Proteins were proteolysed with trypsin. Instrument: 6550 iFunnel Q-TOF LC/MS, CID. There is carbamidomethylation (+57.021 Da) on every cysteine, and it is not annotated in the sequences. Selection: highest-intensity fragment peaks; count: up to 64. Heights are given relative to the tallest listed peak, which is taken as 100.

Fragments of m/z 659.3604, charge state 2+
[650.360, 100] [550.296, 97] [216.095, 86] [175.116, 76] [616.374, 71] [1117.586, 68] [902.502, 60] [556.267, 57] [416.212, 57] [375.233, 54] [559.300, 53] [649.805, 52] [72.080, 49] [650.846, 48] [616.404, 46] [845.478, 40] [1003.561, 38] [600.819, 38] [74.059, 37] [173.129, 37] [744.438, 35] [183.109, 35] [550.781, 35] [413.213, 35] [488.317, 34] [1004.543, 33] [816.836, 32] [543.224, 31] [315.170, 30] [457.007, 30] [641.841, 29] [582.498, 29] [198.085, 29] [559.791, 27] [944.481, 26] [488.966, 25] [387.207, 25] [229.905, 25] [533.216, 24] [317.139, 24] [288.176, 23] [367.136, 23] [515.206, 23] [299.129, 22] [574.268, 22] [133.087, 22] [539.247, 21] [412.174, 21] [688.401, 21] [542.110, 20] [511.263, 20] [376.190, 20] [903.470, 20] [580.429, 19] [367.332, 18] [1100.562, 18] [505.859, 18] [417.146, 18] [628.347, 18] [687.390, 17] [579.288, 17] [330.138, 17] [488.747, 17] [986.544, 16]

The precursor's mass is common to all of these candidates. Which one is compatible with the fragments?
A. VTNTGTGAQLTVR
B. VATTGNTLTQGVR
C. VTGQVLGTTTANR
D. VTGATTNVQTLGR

A = VTNTGTGAQLTVR. Matching the b and y ions to the spectrum gives 12 for A, 1 for B, 3 for C and 3 for D.

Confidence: confident, 99%
Marked peaks:
- 175.116: y1
- 375.233: y3
- 488.317: y4
- 616.374: y5
- 744.438: y7
- 845.478: y8
- 902.502: y9
- 1003.561: y10
- 1117.586: y11
- 559.300: y11^2
- 315.170: b3
- 416.212: b4
- 1100.562: y11-17
- 550.296: y11-18^2
- 550.781: y11-17^2
- 600.819: y12-18^2
- 556.267: b6-18
- 173.129: a2
- 650.360: precursor-18^2
- 650.846: precursor-17^2
- 198.085: int TN-18
- 216.095: int TN
- 72.080: immonium V
- 74.059: immonium T